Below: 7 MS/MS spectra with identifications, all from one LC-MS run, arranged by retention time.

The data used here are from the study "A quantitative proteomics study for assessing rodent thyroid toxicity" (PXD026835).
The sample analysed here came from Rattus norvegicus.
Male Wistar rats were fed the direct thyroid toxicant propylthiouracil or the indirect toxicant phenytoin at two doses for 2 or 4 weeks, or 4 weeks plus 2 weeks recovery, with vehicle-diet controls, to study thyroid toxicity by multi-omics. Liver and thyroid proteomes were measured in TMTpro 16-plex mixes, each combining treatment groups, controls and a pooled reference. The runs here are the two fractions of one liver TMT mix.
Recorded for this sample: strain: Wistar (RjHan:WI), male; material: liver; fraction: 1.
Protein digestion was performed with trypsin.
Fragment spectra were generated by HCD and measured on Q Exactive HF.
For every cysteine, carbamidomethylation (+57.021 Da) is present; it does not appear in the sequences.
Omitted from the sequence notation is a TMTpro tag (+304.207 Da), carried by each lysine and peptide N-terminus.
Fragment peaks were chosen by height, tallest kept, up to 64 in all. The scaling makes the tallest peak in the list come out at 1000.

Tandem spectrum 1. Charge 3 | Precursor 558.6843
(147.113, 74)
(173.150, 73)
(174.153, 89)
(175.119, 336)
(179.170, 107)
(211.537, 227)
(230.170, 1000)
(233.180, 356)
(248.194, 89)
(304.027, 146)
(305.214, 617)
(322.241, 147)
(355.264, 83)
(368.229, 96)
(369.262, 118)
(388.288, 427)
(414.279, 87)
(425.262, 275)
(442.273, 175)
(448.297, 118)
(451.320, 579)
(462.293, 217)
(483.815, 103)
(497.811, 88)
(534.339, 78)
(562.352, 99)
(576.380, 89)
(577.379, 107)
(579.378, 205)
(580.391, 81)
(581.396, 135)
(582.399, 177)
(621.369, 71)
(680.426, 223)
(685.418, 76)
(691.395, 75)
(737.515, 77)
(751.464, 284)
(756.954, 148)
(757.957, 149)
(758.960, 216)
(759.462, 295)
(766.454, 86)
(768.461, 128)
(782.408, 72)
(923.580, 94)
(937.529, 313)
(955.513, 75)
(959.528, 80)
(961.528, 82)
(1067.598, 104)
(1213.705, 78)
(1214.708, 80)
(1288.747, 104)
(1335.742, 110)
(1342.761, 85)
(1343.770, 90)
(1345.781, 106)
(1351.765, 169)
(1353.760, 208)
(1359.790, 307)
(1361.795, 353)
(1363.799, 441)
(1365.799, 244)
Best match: KGEATQK [99%]
Calculated mass: 1673.0294 Da
Peaks accounted for:
(147.113, 74) <none>
(173.150, 73) <none>
(174.153, 89) <none>
(175.119, 336) <none>
(179.170, 107) <none>
(211.537, 227) <none>
(230.170, 1000) <none>
(233.180, 356) <none>
(248.194, 89) <none>
(304.027, 146) <none>
(305.214, 617) <tag ion>
(322.241, 147) <none>
(355.264, 83) <none>
(368.229, 96) <none>
(369.262, 118) <b(1)^2>
(388.288, 427) <none>
(414.279, 87) <none>
(425.262, 275) <none>
(442.273, 175) <none>
(448.297, 118) <none>
(451.320, 579) <y(1)>
(462.293, 217) <b(3)^2>
(483.815, 103) <none>
(497.811, 88) <b(4)^2>
(534.339, 78) <none>
(562.352, 99) <y(2)-17>
(576.380, 89) <none>
(577.379, 107) <none>
(579.378, 205) <y(2)>
(580.391, 81) <none>
(581.396, 135) <none>
(582.399, 177) <none>
(621.369, 71) <none>
(680.426, 223) <y(3)>
(685.418, 76) <none>
(691.395, 75) <none>
(737.515, 77) <b(1)>
(751.464, 284) <y(4)>
(756.954, 148) <none>
(757.957, 149) <none>
(758.960, 216) <none>
(759.462, 295) <none>
(766.454, 86) <none>
(768.461, 128) <none>
(782.408, 72) <none>
(923.580, 94) <b(3)>
(937.529, 313) <y(6)>
(955.513, 75) <none>
(959.528, 80) <none>
(961.528, 82) <none>
(1067.598, 104) <none>
(1213.705, 78) <none>
(1214.708, 80) <none>
(1288.747, 104) <none>
(1335.742, 110) <none>
(1342.761, 85) <none>
(1343.770, 90) <none>
(1345.781, 106) <none>
(1351.765, 169) <none>
(1353.760, 208) <none>
(1359.790, 307) <none>
(1361.795, 353) <none>
(1363.799, 441) <none>
(1365.799, 244) <none>

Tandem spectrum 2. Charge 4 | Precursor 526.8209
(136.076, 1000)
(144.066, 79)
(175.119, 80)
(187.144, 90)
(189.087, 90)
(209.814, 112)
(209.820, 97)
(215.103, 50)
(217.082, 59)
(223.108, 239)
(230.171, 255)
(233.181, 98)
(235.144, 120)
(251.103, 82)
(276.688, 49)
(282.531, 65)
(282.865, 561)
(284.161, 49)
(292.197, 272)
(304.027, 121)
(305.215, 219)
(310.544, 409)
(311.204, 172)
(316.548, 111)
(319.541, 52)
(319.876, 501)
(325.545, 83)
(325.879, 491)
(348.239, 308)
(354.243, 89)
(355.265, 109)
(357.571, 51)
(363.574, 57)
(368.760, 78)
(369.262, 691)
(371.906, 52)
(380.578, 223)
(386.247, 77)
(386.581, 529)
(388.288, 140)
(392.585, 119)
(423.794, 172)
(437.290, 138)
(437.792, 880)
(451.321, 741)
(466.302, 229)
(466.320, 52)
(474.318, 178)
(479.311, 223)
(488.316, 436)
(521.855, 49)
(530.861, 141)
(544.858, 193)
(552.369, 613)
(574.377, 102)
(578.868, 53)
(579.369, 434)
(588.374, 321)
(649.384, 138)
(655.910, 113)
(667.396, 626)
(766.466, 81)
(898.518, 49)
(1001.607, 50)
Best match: KHTLSYVDTK [99%]
Calculated mass: 2103.2510 Da
Peaks accounted for:
(136.076, 1000) <imm(Y)>
(144.066, 79) <none>
(175.119, 80) <none>
(187.144, 90) <none>
(189.087, 90) <int(DT-28)>
(209.814, 112) <none>
(209.820, 97) <none>
(215.103, 50) <int(VD)>
(217.082, 59) <int(DT)>
(223.108, 239) <int(SY-28)>
(230.171, 255) <none>
(233.181, 98) <none>
(235.144, 120) <none>
(251.103, 82) <int(SY)>
(276.688, 49) <y(2)^2>
(282.531, 65) <none>
(282.865, 561) <none>
(284.161, 49) <none>
(292.197, 272) <b(2)^3>
(304.027, 121) <none>
(305.215, 219) <tag ion>
(310.544, 409) <none>
(311.204, 172) <none>
(316.548, 111) <none>
(319.541, 52) <none>
(319.876, 501) <none>
(325.545, 83) <none>
(325.879, 491) <b(3)^3>
(348.239, 308) <none>
(354.243, 89) <none>
(355.265, 109) <none>
(357.571, 51) <none>
(363.574, 57) <b(4)^3>
(368.760, 78) <none>
(369.262, 691) <b(1)^2>
(371.906, 52) <none>
(380.578, 223) <none>
(386.247, 77) <none>
(386.581, 529) <none>
(388.288, 140) <none>
(392.585, 119) <b(5)^3>
(423.794, 172) <none>
(437.290, 138) <none>
(437.792, 880) <b(2)^2>
(451.321, 741) <y(1)>
(466.302, 229) <none>
(466.320, 52) <none>
(474.318, 178) <none>
(479.311, 223) <b(3)-18^2>
(488.316, 436) <b(3)^2>
(521.855, 49) <none>
(530.861, 141) <none>
(544.858, 193) <b(4)^2>
(552.369, 613) <y(2)>
(574.377, 102) <none>
(578.868, 53) <none>
(579.369, 434) <b(5)-18^2>
(588.374, 321) <b(5)^2>
(649.384, 138) <y(3)-18>
(655.910, 113) <none>
(667.396, 626) <y(3)>
(766.466, 81) <y(4)>
(898.518, 49) <none>
(1001.607, 50) <none>

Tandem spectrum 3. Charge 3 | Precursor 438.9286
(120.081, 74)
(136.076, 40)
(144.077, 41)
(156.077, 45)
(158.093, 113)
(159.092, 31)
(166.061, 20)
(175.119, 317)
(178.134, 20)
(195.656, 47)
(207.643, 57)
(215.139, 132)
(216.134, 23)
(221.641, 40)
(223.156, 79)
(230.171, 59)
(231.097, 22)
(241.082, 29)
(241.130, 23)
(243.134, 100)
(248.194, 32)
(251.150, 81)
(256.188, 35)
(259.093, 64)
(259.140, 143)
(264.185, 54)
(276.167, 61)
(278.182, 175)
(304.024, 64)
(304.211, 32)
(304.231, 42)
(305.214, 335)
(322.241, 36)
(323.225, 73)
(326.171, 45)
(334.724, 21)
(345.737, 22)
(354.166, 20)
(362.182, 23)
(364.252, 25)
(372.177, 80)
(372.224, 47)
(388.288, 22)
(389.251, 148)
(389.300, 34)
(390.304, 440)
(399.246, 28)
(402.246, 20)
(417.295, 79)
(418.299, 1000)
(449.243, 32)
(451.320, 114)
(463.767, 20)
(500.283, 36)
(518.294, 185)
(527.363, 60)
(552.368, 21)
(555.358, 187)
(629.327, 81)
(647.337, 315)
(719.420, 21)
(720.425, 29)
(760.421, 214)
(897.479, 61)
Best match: IHLEELTR [99%]
Calculated mass: 1313.7628 Da
Peaks accounted for:
(120.081, 74) <none>
(136.076, 40) <none>
(144.077, 41) <none>
(156.077, 45) <none>
(158.093, 113) <y(1)-17>
(159.092, 31) <none>
(166.061, 20) <none>
(175.119, 317) <y(1)>
(178.134, 20) <none>
(195.656, 47) <none>
(207.643, 57) <none>
(215.139, 132) <int(LT)>
(216.134, 23) <none>
(221.641, 40) <none>
(223.156, 79) <int(HL-28)>
(230.171, 59) <none>
(231.097, 22) <int(EE-28)>
(241.082, 29) <int(EE-18)>
(241.130, 23) <none>
(243.134, 100) <int(LE)>
(248.194, 32) <none>
(251.150, 81) <int(HL)>
(256.188, 35) <none>
(259.093, 64) <int(EE)>
(259.140, 143) <y(2)-17>
(264.185, 54) <none>
(276.167, 61) <y(2)>
(278.182, 175) <b(2)^2>
(304.024, 64) <none>
(304.211, 32) <none>
(304.231, 42) <none>
(305.214, 335) <tag ion>
(322.241, 36) <none>
(323.225, 73) <none>
(326.171, 45) <none>
(334.724, 21) <b(3)^2>
(345.737, 22) <none>
(354.166, 20) <int(LEE-18)>
(362.182, 23) <none>
(364.252, 25) <none>
(372.177, 80) <int(LEE)>
(372.224, 47) <y(3)-17>
(388.288, 22) <none>
(389.251, 148) <y(3)>
(389.300, 34) <none>
(390.304, 440) <a(1)>
(399.246, 28) <b(4)^2>
(402.246, 20) <none>
(417.295, 79) <none>
(418.299, 1000) <b(1)>
(449.243, 32) <y(7)^2>
(451.320, 114) <none>
(463.767, 20) <b(5)^2>
(500.283, 36) <y(4)-18>
(518.294, 185) <y(4)>
(527.363, 60) <a(2)>
(552.368, 21) <none>
(555.358, 187) <b(2)>
(629.327, 81) <y(5)-18>
(647.337, 315) <y(5)>
(719.420, 21) <none>
(720.425, 29) <none>
(760.421, 214) <y(6)>
(897.479, 61) <y(7)>

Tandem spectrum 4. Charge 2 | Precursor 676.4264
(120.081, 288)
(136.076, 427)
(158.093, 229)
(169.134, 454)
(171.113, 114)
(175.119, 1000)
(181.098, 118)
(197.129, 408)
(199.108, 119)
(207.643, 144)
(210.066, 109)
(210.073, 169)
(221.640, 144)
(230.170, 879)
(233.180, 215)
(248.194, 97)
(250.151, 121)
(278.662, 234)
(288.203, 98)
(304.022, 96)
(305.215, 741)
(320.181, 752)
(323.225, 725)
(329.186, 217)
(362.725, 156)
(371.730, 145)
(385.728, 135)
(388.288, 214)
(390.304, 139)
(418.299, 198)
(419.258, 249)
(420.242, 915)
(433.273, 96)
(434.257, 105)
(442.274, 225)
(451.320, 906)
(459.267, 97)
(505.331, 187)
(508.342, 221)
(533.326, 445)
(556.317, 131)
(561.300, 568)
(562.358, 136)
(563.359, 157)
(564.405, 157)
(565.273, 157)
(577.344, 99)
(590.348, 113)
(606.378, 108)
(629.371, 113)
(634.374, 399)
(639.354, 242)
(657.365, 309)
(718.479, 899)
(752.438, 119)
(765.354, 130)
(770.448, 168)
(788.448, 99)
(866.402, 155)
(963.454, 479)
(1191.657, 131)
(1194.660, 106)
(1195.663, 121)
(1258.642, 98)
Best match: DLTPGLK [90%]
Calculated mass: 1350.8368 Da
Peaks accounted for:
(120.081, 288) <none>
(136.076, 427) <none>
(158.093, 229) <none>
(169.134, 454) <none>
(171.113, 114) <none>
(175.119, 1000) <none>
(181.098, 118) <none>
(197.129, 408) <none>
(199.108, 119) <none>
(207.643, 144) <none>
(210.066, 109) <none>
(210.073, 169) <none>
(221.640, 144) <none>
(230.170, 879) <none>
(233.180, 215) <none>
(248.194, 97) <none>
(250.151, 121) <none>
(278.662, 234) <none>
(288.203, 98) <none>
(304.022, 96) <none>
(305.215, 741) <tag ion>
(320.181, 752) <none>
(323.225, 725) <none>
(329.186, 217) <none>
(362.725, 156) <none>
(371.730, 145) <none>
(385.728, 135) <none>
(388.288, 214) <none>
(390.304, 139) <none>
(418.299, 198) <none>
(419.258, 249) <none>
(420.242, 915) <b(1)>
(433.273, 96) <none>
(434.257, 105) <none>
(442.274, 225) <none>
(451.320, 906) <y(1)>
(459.267, 97) <none>
(505.331, 187) <a(2)>
(508.342, 221) <none>
(533.326, 445) <b(2)>
(556.317, 131) <none>
(561.300, 568) <none>
(562.358, 136) <none>
(563.359, 157) <none>
(564.405, 157) <y(2)>
(565.273, 157) <none>
(577.344, 99) <none>
(590.348, 113) <none>
(606.378, 108) <a(3)>
(629.371, 113) <none>
(634.374, 399) <b(3)>
(639.354, 242) <none>
(657.365, 309) <none>
(718.479, 899) <y(4)>
(752.438, 119) <none>
(765.354, 130) <none>
(770.448, 168) <none>
(788.448, 99) <b(5)>
(866.402, 155) <none>
(963.454, 479) <none>
(1191.657, 131) <none>
(1194.660, 106) <none>
(1195.663, 121) <none>
(1258.642, 98) <none>
Probable co-eluting peptide: HGGTIPVVPTAEFQDR, 3+, precursor 676.70. Ions: y(1) 175.12, b(3) 556.32, y(4) 565.27, b(4) 657.37, y(6) 765.35, b(5) 770.45, y(7) 866.40, y(8) 963.45, y(11) 1258.64

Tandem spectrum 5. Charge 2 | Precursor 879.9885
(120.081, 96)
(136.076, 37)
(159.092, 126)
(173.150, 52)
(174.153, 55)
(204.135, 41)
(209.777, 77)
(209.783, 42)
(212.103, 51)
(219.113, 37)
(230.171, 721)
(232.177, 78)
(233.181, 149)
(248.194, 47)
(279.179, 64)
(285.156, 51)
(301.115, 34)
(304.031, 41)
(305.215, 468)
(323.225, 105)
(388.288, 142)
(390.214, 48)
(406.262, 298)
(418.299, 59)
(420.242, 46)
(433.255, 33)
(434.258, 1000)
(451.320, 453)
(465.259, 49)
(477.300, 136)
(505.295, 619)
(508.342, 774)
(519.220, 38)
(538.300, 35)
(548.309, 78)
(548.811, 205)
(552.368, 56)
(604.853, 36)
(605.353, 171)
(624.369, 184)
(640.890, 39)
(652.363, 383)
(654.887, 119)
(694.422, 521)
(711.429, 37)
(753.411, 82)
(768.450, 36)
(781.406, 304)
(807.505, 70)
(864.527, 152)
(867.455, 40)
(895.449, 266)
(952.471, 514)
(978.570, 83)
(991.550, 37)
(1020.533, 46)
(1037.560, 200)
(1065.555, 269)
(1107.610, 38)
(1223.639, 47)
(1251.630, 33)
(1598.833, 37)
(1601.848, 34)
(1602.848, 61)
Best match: EAFENGLWGK [99%]
Calculated mass: 1757.9598 Da
Peaks accounted for:
(120.081, 96) <imm(F)>
(136.076, 37) <none>
(159.092, 126) <imm(W)>
(173.150, 52) <none>
(174.153, 55) <none>
(204.135, 41) <none>
(209.777, 77) <none>
(209.783, 42) <none>
(212.103, 51) <none>
(219.113, 37) <int(AF)>
(230.171, 721) <none>
(232.177, 78) <none>
(233.181, 149) <none>
(248.194, 47) <none>
(279.179, 64) <none>
(285.156, 51) <int(NGL)>
(301.115, 34) <int(ENG)>
(304.031, 41) <none>
(305.215, 468) <tag ion>
(323.225, 105) <none>
(388.288, 142) <none>
(390.214, 48) <none>
(406.262, 298) <a(1)>
(418.299, 59) <none>
(420.242, 46) <none>
(433.255, 33) <none>
(434.258, 1000) <b(1)>
(451.320, 453) <y(1)>
(465.259, 49) <none>
(477.300, 136) <a(2)>
(505.295, 619) <b(2)>
(508.342, 774) <y(2)>
(519.220, 38) <none>
(538.300, 35) <none>
(548.309, 78) <none>
(548.811, 205) <none>
(552.368, 56) <none>
(604.853, 36) <none>
(605.353, 171) <none>
(624.369, 184) <a(3)>
(640.890, 39) <none>
(652.363, 383) <b(3)>
(654.887, 119) <none>
(694.422, 521) <y(3)>
(711.429, 37) <none>
(753.411, 82) <a(4)>
(768.450, 36) <none>
(781.406, 304) <b(4)>
(807.505, 70) <y(4)>
(864.527, 152) <y(5)>
(867.455, 40) <a(5)>
(895.449, 266) <b(5)>
(952.471, 514) <b(6)>
(978.570, 83) <y(6)>
(991.550, 37) <none>
(1020.533, 46) <none>
(1037.560, 200) <a(7)>
(1065.555, 269) <b(7)>
(1107.610, 38) <y(7)>
(1223.639, 47) <a(8)>
(1251.630, 33) <b(8)>
(1598.833, 37) <none>
(1601.848, 34) <none>
(1602.848, 61) <none>

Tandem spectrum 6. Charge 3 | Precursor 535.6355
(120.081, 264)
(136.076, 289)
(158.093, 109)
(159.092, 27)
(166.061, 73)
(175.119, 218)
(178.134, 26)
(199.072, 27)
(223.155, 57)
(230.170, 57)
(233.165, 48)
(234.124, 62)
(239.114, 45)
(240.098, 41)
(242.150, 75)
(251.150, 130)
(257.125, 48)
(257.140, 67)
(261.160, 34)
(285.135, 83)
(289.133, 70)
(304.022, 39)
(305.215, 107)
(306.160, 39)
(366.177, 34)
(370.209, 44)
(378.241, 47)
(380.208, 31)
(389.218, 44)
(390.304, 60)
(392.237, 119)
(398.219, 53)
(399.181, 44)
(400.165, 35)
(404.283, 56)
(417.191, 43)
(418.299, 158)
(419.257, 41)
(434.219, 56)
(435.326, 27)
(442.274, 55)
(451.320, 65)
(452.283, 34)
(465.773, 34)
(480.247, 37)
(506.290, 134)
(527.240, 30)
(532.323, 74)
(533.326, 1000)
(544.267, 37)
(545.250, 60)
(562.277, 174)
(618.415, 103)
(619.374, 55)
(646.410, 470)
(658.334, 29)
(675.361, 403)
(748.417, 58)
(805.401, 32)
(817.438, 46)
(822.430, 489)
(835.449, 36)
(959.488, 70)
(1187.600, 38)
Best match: IDLHFLQQMR [99%]
Calculated mass: 1603.8829 Da
Peaks accounted for:
(120.081, 264) <imm(F)>
(136.076, 289) <none>
(158.093, 109) <y(1)-17>
(159.092, 27) <none>
(166.061, 73) <none>
(175.119, 218) <y(1)>
(178.134, 26) <none>
(199.072, 27) <none>
(223.155, 57) <int(LH-28)>
(230.170, 57) <none>
(233.165, 48) <int(FL-28)>
(234.124, 62) <none>
(239.114, 45) <none>
(240.098, 41) <none>
(242.150, 75) <int(LQ)>
(251.150, 130) <int(LH)>
(257.125, 48) <int(QQ)>
(257.140, 67) <int(HF-28)>
(261.160, 34) <int(FL)>
(285.135, 83) <int(HF)>
(289.133, 70) <y(2)-17>
(304.022, 39) <none>
(305.215, 107) <tag ion>
(306.160, 39) <y(2)>
(366.177, 34) <int(DLH)>
(370.209, 44) <int(LQQ)>
(378.241, 47) <none>
(380.208, 31) <none>
(389.218, 44) <int(FLQ)>
(390.304, 60) <a(1)>
(392.237, 119) <b(4)^2>
(398.219, 53) <int(LHF)>
(399.181, 44) <none>
(400.165, 35) <none>
(404.283, 56) <none>
(417.191, 43) <y(3)-17>
(418.299, 158) <b(1)>
(419.257, 41) <none>
(434.219, 56) <y(3)>
(435.326, 27) <none>
(442.274, 55) <none>
(451.320, 65) <none>
(452.283, 34) <none>
(465.773, 34) <b(5)^2>
(480.247, 37) <y(7)^2>
(506.290, 134) <none>
(527.240, 30) <none>
(532.323, 74) <none>
(533.326, 1000) <b(2)>
(544.267, 37) <y(4)-18>
(545.250, 60) <y(4)-17>
(562.277, 174) <y(4)>
(618.415, 103) <a(3)>
(619.374, 55) <none>
(646.410, 470) <b(3)>
(658.334, 29) <y(5)-17>
(675.361, 403) <y(5)>
(748.417, 58) <none>
(805.401, 32) <y(6)-17>
(817.438, 46) <none>
(822.430, 489) <y(6)>
(835.449, 36) <none>
(959.488, 70) <y(7)>
(1187.600, 38) <y(9)>

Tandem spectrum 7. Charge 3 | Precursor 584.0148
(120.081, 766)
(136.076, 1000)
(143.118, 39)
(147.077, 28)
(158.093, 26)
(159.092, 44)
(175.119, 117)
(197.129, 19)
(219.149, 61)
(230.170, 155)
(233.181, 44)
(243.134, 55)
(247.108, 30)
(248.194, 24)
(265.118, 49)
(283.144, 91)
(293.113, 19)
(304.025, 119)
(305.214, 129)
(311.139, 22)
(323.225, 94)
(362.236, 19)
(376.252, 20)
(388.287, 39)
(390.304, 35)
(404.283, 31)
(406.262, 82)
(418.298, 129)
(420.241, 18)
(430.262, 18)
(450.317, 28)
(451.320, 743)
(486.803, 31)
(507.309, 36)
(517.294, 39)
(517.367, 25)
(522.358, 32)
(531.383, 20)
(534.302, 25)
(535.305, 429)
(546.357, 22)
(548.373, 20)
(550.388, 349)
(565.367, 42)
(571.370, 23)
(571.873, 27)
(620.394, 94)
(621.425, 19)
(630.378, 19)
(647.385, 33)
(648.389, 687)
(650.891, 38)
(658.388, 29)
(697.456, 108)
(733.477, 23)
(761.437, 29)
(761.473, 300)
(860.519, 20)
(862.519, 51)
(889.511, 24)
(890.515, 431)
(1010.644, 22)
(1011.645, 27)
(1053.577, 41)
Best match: TELLEYFVK [99%]
Calculated mass: 1749.0210 Da
Peaks accounted for:
(120.081, 766) <imm(F)>
(136.076, 1000) <imm(Y)>
(143.118, 39) <none>
(147.077, 28) <none>
(158.093, 26) <none>
(159.092, 44) <none>
(175.119, 117) <none>
(197.129, 19) <none>
(219.149, 61) <none>
(230.170, 155) <none>
(233.181, 44) <none>
(243.134, 55) <int(EL)>
(247.108, 30) <none>
(248.194, 24) <none>
(265.118, 49) <int(EY-28)>
(283.144, 91) <int(YF-28)>
(293.113, 19) <int(EY)>
(304.025, 119) <none>
(305.214, 129) <tag ion>
(311.139, 22) <int(YF)>
(323.225, 94) <none>
(362.236, 19) <none>
(376.252, 20) <none>
(388.287, 39) <none>
(390.304, 35) <none>
(404.283, 31) <none>
(406.262, 82) <b(1)>
(418.298, 129) <none>
(420.241, 18) <none>
(430.262, 18) <none>
(450.317, 28) <none>
(451.320, 743) <y(1)>
(486.803, 31) <none>
(507.309, 36) <a(2)>
(517.294, 39) <b(2)-18>
(517.367, 25) <none>
(522.358, 32) <none>
(531.383, 20) <none>
(534.302, 25) <none>
(535.305, 429) <b(2)>
(546.357, 22) <none>
(548.373, 20) <none>
(550.388, 349) <y(2)>
(565.367, 42) <none>
(571.370, 23) <none>
(571.873, 27) <none>
(620.394, 94) <a(3)>
(621.425, 19) <none>
(630.378, 19) <b(3)-18>
(647.385, 33) <none>
(648.389, 687) <b(3)>
(650.891, 38) <none>
(658.388, 29) <none>
(697.456, 108) <y(3)>
(733.477, 23) <a(4)>
(761.437, 29) <none>
(761.473, 300) <b(4)>
(860.519, 20) <y(4)>
(862.519, 51) <a(5)>
(889.511, 24) <none>
(890.515, 431) <b(5)>
(1010.644, 22) <none>
(1011.645, 27) <none>
(1053.577, 41) <b(6)>